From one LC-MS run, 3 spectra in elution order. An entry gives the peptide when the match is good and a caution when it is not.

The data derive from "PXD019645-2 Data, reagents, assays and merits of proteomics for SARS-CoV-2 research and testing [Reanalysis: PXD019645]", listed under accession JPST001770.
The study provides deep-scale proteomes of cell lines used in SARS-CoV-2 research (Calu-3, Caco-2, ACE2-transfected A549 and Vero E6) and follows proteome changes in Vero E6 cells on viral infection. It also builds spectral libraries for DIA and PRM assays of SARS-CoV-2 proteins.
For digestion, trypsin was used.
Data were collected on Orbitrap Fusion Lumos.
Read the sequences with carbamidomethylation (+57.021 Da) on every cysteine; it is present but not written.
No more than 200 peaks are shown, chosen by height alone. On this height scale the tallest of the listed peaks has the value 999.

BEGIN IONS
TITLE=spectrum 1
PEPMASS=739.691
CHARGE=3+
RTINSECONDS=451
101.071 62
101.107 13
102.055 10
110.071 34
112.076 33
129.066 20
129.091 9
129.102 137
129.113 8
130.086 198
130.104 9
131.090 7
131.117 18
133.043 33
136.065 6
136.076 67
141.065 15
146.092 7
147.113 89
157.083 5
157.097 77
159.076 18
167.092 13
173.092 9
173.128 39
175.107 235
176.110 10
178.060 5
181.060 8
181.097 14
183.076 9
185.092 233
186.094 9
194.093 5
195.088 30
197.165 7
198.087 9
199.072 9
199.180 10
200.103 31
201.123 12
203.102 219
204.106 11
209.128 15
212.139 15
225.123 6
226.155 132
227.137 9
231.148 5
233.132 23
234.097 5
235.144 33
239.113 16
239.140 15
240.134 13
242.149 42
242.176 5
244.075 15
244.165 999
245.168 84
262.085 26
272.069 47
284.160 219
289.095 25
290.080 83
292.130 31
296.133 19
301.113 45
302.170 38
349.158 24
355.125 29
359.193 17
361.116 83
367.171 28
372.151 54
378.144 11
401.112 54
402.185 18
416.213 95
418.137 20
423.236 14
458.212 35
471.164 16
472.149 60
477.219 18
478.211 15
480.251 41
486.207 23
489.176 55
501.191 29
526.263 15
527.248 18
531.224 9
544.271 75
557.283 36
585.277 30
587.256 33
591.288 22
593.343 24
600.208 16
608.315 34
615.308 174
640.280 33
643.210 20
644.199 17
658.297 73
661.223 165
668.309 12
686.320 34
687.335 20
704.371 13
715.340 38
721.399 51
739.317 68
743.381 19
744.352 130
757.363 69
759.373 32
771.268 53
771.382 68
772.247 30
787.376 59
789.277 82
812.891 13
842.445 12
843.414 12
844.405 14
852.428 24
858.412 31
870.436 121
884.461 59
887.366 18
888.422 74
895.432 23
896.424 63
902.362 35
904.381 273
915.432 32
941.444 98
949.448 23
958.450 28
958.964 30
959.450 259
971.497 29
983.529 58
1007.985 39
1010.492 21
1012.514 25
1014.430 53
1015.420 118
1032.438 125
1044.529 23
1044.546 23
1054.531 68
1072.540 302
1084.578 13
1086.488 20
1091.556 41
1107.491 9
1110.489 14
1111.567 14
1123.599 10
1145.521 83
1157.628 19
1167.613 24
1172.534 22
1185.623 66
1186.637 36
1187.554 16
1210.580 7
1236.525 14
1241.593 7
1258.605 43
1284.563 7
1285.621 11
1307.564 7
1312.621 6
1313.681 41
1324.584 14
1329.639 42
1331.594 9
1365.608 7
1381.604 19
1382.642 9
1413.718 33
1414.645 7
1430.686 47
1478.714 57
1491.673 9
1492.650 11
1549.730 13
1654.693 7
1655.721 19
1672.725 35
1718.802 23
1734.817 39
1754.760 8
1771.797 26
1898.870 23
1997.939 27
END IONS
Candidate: unassigned

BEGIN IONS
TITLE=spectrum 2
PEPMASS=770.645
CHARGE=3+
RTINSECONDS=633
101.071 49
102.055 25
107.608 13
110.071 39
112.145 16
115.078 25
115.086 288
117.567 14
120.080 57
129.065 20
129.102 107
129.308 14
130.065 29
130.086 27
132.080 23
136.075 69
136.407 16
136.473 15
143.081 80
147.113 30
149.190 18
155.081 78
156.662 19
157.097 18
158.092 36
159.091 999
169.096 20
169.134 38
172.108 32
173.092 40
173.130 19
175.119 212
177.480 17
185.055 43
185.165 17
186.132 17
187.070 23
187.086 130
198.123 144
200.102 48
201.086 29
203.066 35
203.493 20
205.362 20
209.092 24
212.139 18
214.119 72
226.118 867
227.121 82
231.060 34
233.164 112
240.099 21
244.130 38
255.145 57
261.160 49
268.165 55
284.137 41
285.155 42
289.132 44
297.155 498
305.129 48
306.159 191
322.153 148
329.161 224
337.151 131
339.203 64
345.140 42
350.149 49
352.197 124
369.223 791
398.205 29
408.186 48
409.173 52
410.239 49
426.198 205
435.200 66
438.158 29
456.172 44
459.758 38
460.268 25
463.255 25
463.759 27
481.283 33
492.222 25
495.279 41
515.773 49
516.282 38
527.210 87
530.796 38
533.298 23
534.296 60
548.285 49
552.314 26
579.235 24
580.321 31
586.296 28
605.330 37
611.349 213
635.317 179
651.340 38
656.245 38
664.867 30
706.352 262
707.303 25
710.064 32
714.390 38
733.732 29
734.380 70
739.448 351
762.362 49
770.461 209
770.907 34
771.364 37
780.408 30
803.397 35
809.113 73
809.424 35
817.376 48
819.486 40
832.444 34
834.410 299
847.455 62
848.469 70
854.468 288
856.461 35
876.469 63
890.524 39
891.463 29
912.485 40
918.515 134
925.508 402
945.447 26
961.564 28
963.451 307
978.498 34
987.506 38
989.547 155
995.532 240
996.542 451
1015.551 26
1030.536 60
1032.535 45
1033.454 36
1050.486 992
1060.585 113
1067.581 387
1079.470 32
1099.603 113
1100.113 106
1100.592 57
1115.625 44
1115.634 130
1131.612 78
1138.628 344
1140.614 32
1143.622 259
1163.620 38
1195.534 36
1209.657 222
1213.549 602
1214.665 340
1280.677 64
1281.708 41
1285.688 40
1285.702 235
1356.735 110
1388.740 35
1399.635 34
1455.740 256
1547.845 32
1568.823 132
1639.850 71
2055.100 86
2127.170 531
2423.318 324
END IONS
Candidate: not identified

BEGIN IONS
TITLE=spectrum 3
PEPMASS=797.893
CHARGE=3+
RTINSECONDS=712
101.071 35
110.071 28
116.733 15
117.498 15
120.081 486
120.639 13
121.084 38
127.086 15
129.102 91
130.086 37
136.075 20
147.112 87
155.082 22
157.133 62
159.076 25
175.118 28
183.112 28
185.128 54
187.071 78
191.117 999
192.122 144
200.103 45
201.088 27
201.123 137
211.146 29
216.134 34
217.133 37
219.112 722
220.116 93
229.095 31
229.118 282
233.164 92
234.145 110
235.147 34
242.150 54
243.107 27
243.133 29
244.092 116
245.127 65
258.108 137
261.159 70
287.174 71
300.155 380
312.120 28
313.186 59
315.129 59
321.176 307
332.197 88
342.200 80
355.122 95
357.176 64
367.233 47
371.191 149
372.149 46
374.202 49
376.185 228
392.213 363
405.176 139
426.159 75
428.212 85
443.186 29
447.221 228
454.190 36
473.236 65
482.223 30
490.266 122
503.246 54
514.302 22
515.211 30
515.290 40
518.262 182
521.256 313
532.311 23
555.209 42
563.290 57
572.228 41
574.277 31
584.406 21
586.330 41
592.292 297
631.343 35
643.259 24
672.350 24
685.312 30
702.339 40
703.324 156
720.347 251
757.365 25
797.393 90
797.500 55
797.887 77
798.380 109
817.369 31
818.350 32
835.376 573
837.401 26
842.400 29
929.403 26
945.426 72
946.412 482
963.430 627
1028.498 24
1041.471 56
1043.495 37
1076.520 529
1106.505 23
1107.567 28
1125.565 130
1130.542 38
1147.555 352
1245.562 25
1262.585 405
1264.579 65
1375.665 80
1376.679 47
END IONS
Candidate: unassigned